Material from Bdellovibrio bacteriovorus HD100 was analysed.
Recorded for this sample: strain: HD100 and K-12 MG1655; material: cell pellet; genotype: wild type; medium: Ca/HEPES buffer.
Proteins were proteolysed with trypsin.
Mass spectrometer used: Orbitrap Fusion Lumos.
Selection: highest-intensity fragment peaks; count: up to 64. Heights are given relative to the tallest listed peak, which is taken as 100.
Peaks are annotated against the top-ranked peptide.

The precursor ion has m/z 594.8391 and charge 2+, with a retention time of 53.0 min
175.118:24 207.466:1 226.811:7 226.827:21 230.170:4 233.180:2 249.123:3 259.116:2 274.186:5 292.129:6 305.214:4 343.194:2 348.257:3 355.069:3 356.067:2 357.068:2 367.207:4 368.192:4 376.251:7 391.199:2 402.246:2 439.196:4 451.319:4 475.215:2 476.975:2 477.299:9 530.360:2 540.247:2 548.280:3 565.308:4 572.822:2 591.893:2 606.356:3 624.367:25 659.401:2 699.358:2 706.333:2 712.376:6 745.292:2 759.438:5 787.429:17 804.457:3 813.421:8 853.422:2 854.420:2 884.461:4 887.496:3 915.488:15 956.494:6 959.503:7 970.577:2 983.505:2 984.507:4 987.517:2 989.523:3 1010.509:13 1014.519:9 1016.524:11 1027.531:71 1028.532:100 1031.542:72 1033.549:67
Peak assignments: 175.12: y(1), 274.19: y(2), 402.25: y(3), 565.31: y(4), 712.38: y(5), 813.42: y(6), 376.25: b(1), 477.30: b(2), 624.37: b(3), 787.43: b(4), 915.49: b(5), 548.28: y(4)-NH3, 606.36: b(3)-H2O, 348.26: a(1), 759.44: a(4), 887.50: a(5), 391.20: internal-YQV, 439.20: internal-FYQ, 540.25: internal-TFYQ, 305.21: tag ion
Potential peptides:
- [TMTpro]-ATFYQVR: very strong
Modified residues: a TMTpro tag on the N-terminus
Source protein: Endonuclease/exonuclease/phosphatase domain-containing protein (Bd2555, Q6MK57)
Residues: 267-273
Species: Bdellovibrio bacteriovorus
Measured neutral mass: 1187.664 Da
Order taken from the database: none